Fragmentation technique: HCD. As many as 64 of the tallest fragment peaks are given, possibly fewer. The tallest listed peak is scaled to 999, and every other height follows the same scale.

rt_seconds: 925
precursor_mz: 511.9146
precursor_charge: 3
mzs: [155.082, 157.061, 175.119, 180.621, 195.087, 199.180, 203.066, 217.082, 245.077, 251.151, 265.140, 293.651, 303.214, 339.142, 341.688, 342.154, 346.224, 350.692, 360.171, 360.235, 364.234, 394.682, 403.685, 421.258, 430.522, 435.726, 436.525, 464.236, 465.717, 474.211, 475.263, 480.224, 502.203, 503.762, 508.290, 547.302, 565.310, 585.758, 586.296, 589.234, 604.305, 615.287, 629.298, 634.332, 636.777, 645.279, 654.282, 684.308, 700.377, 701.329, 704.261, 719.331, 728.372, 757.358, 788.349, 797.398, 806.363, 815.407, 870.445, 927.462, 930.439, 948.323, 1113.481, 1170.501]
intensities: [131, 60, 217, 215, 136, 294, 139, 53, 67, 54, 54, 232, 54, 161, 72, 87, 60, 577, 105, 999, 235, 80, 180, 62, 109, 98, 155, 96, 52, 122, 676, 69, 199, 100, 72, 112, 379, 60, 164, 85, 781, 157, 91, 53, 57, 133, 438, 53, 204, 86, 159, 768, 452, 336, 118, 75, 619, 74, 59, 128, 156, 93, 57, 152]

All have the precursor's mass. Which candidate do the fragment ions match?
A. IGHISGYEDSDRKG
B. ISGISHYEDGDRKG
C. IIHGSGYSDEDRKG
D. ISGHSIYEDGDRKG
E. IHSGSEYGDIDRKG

The peptide is IIHGSGYSDEDRKG (C). How many b and y ions does each candidate match? 10 for A, 3 for B, 20 for C, 3 for D and 4 for E.

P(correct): 0.99
Assignments: 180.621 y3++ | 195.087 HG internal | 199.180 a2 | 203.066 SD internal | 217.082 DE-CO internal | 245.077 DE internal | 251.151 IH internal | 293.651 y5-H2O++ | 339.142 HGSG internal | 346.224 b3-H2O | 360.171 y6++ | 360.235 y3 | 364.234 b3 | 394.682 y7-H2O++ | 403.685 y7++ | 421.258 b4 | 436.525 y12+++ | 465.717 b9++ | 475.263 y4 | 508.290 b5 | 547.302 b6-H2O | 565.310 b6 | 585.758 y11++ | 586.296 y5-H2O | 604.305 y5 | 645.279 y12-H2O++ | 654.282 y12++ | 700.377 a7 | 701.329 y6-H2O | 719.331 y6 | 728.372 b7 | 788.349 y7-H2O | 797.398 b8-H2O | 806.363 y7 | 815.407 b8 | 930.439 b9 | 1113.481 y10 | 1170.501 y11